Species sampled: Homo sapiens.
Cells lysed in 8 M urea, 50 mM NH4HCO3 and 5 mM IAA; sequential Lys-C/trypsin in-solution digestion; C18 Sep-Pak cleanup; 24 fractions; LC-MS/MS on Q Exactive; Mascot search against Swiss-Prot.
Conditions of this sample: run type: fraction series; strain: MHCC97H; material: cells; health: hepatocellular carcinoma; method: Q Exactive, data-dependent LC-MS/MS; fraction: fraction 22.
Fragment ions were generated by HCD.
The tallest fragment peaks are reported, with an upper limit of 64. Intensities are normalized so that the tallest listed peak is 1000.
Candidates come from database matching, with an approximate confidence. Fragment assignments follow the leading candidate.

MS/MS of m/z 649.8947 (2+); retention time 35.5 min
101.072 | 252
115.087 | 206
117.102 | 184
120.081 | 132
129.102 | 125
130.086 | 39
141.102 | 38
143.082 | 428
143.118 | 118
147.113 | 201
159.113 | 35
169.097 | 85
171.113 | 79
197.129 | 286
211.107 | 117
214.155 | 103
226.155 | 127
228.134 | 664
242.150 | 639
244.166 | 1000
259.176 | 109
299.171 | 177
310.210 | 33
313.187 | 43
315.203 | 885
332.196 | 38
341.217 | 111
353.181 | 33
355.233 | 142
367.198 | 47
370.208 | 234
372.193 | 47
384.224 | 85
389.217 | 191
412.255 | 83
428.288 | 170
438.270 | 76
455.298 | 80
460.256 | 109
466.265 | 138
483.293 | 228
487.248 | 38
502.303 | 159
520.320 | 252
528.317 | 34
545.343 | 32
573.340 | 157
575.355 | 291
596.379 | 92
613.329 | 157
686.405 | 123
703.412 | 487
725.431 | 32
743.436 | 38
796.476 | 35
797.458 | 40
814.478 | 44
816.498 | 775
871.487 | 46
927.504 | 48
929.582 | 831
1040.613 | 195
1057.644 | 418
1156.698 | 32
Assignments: y1 (147.113), y2 (244.166), y3 (315.203), y4 (428.288), y5 (575.355), y6 (703.412), y7 (816.498), y8 (929.582), y9 (1057.644), y10 (1156.698), b2 (143.082), b3 (242.150), b4 (370.208), b5 (483.293), b6 (596.379), y1-H2O (129.102), y1-NH3 (130.086), y2-H2O (226.155), y9-NH3 (1040.613), b4-NH3 (353.181), b5-NH3 (466.265), a2 (115.087), a3 (214.155), a5 (455.298), internal AP-CO (141.102), internal AV-CO (143.118), internal AP (169.097), internal AV (171.113), internal VQ (228.134), internal AVQ (299.171), internal FLA (332.196), internal VQL (341.217), internal QLL (355.233), internal LQF (389.217), internal AVQL (412.255), internal QFLA (460.256), internal LLQF (502.303), immonium Q (101.072), immonium F (120.081)
Call: AAVQLLQFLAPK [near certain, 99%]
Modified residues: none | Chemical formula: C62H103N15O15 | Mass error: -0.7 ppm | Matched intensity: 83% | Protein's organism: Homo sapiens